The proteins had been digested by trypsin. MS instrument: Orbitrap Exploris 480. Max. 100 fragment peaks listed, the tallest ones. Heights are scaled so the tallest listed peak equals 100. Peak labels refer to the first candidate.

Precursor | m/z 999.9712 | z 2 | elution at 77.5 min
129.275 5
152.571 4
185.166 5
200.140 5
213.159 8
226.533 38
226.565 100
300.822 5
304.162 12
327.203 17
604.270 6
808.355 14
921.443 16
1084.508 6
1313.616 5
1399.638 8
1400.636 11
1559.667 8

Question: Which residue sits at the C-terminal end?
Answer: R (arginine).

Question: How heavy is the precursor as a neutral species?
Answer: 1997.928 Da, where the mass equals 2 times (m/z − 1.00728).

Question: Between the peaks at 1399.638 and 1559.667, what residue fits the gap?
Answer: The observed gap, 160.029, agrees with the residue mass of cysteine (C) with carbamidomethylation, 160.031.

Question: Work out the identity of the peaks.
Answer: y2 = 304.162 | y5 = 604.270 | y7 = 808.355 | y8 = 921.443 | y9 = 1084.508 | y12 = 1399.638 | y13 = 1559.667 | b2 = 213.159 | b3 = 327.203 | a2 = 185.166 | y12 isotope = 1400.636

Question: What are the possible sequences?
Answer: VLNLC(cam)SNNYLGFANDER [99%]

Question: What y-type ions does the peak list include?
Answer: y2, y5, y7, y8, y9, y12 and y13.